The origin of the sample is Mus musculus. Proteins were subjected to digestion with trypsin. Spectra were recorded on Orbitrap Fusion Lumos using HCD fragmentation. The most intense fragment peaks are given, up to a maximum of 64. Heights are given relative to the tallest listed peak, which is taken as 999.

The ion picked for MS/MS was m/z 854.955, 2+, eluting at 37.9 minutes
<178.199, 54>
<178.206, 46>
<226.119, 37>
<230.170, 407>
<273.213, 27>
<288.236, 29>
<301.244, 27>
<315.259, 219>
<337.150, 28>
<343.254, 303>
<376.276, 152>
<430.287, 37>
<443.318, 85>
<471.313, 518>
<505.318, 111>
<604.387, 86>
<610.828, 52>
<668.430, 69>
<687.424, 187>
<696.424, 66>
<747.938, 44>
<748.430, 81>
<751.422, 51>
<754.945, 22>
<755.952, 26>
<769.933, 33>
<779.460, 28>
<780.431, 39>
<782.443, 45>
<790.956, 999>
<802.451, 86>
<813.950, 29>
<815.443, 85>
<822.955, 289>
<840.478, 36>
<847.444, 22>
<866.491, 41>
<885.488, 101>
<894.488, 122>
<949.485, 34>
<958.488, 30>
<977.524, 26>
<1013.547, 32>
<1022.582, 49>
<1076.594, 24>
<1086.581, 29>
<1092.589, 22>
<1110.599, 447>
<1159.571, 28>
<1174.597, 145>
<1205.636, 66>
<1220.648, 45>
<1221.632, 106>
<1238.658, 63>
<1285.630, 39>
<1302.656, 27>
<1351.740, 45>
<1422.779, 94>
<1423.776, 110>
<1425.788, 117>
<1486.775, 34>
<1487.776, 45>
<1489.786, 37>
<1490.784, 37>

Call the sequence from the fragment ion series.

The precursor at m/z 854.955 with charge 2+ has a neutral mass of 1707.895 Da.

Starting from water plus a proton (19.018), the y series reads from the C-terminus:
y1 376.276: +357.258 = K(+229.16)
y2 505.318: +129.042 = E
y3 604.387: +99.069 = V
y4 751.422: +147.035 = M(+15.99)
How far from the last y ion to MH+? 957.48 = residues left unassigned

From a start of one proton (1.007), the b ions read from the N-terminal end:
b1 343.254: +342.247 = L/I with the terminal +229.16
b2 471.313: +128.059 = Q
b4 696.424: +225.111 = a gap that could be P + Q
b6 958.488: +262.064 = a gap that could be D + M(+15.99), or M + M

Reading, N- to C-terminus: [TMT6plex]-LQ<225.111><262.064>M[Oxidation]VEK[TMT6plex] (unresolved stretches are given as masses). I and L are not distinguished.

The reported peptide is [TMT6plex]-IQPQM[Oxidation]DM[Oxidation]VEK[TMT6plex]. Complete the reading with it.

PQ accounts for the 225.111 gap (calc. 225.111).
M[Oxidation]D accounts for the 262.064 gap (calc. 262.062).
The peptide's calculated mass is 1707.894 Da.

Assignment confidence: secure
Interpreted peaks: [(230.170, "whole tag"), (315.259, "a1"), (343.254, "b1"), (376.276, "y1"), (443.318, "a2"), (471.313, "b2"), (505.318, "y2"), (604.387, "y3"), (668.430, "a4"), (687.424, "y4-CH4SO"), (696.424, "b4"), (751.422, "y4"), (779.460, "b5-CH4SO"), (802.451, "y5-CH4SO"), (822.955, "parent-CH4SO 2+"), (894.488, "b6-CH4SO"), (949.485, "y6-CH4SO"), (958.488, "b6"), (1174.597, "y8-CH4SO"), (1302.656, "y9-CH4SO")]